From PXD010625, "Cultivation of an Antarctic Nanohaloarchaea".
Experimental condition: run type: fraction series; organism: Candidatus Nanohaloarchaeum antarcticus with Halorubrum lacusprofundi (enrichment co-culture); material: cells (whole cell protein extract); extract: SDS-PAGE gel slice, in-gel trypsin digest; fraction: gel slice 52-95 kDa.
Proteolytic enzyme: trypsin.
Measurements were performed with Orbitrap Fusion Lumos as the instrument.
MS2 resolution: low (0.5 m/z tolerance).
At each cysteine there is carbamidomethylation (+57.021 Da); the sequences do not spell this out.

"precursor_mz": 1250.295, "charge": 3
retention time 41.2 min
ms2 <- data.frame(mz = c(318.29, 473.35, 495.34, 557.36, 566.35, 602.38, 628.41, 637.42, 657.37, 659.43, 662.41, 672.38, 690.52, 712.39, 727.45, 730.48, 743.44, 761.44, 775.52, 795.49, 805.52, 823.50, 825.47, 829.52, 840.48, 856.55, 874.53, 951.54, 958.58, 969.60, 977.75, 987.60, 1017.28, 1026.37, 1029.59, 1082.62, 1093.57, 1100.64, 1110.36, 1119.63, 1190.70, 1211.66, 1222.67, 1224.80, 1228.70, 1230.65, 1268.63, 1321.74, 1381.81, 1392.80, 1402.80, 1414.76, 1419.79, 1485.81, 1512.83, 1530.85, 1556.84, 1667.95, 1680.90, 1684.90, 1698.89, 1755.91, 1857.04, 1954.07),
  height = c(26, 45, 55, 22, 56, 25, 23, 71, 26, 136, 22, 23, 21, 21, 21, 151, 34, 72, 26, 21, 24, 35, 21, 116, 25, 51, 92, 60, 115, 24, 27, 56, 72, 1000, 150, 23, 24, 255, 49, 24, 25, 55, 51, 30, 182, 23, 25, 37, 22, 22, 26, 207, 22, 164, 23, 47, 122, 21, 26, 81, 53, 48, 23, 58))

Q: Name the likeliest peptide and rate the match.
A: VFAIGDSAIIDQGDQPAPPTAQAAWQAAEVAGENIAR
ID confidence: 99%

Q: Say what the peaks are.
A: 318.29 b3, 473.35 y4, 602.38 y5, 659.43 y6, 662.41 a7, 672.38 b7-H2O, 690.52 b7, 712.39 y7-H2O, 730.48 y7, 761.44 b8, 829.52 y8, 856.55 b9-H2O, 874.53 b9, 958.58 y9, 969.60 b10-H2O, 977.75 y19²⁺, 987.60 b10, 1026.37 y20²⁺, 1029.59 y10, 1082.62 y11-H2O, 1100.64 y11, 1110.36 y22²⁺, 1211.66 y12-NH3, 1222.67 y24-H2O²⁺, 1228.70 y12, 1230.65 b12, 1381.81 y27²⁺, 1402.80 b14, 1414.76 y13, 1485.81 y14, 1512.83 b15-H2O, 1530.85 b15, 1556.84 y15, 1667.95 y16-NH3, 1680.90 b17-H2O, 1684.90 y16, 1698.89 b17, 1755.91 y17, 1857.04 y18, 1954.07 y19

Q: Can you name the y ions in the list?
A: y4, y5, y6, y7, y8, y9, y10, y11, y12, y13, y14, y15, y16, y17, y18, y19, y20, y22 and y27.

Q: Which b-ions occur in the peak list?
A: b3, b7, b8, b9, b10, b12, b14, b15 and b17.

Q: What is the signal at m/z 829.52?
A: At m/z 829.52 the ion is y8, which denotes the last 8 residues (VAGENIAR), charge 1+.

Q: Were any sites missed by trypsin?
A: The peptide contains none.